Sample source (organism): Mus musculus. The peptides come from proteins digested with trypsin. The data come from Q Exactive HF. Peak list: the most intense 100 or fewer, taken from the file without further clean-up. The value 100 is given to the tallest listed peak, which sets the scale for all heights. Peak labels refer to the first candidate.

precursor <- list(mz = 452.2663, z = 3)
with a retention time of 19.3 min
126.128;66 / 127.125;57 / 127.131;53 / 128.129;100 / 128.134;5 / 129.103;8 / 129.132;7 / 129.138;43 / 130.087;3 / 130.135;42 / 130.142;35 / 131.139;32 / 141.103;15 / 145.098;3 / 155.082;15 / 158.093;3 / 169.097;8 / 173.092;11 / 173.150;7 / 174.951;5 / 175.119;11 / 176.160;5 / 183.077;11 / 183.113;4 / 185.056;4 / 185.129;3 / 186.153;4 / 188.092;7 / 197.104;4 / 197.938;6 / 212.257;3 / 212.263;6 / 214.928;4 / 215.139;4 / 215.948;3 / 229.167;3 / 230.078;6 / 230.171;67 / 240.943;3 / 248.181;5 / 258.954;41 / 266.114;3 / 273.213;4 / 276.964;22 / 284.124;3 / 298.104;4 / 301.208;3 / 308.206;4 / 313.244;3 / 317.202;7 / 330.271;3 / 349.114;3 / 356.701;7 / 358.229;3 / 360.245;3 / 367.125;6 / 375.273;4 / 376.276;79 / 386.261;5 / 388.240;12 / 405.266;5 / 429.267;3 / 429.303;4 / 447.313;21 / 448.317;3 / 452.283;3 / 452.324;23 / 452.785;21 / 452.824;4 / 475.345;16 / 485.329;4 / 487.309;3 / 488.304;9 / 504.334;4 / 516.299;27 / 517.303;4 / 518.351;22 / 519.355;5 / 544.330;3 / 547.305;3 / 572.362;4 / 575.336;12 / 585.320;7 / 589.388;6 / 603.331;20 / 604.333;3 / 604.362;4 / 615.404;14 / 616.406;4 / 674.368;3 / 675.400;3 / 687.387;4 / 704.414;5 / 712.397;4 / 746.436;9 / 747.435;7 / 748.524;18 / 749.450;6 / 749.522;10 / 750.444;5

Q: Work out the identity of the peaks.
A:
376.276 y1 +K(tmt)
447.313 y2 +A
518.351 y3 +A
615.404 y4 +P
308.206 y4++
317.202 b1 +(tmt)-S
388.240 b2 +A
516.299 b3 +Q
603.331 b4 +S
429.303 y2-H2O
585.320 b4-H2O
360.245 a2
488.304 a3
575.336 a4
230.171 tag ion
126.128 reporter
127.125 reporter
127.131 reporter
128.129 reporter
128.134 reporter
129.132 reporter
129.138 reporter
130.135 reporter
130.142 reporter
131.139 reporter
448.317 y2 iso1
517.303 b3 iso1
519.355 y3 iso1
604.333 b4 iso1
616.406 y4 iso1

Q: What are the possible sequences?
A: (tmt)-SAQSHPAAK(tmt)
ID confidence: confident
Also possible: nothing close

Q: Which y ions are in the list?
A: y1, y2, y3 and y4.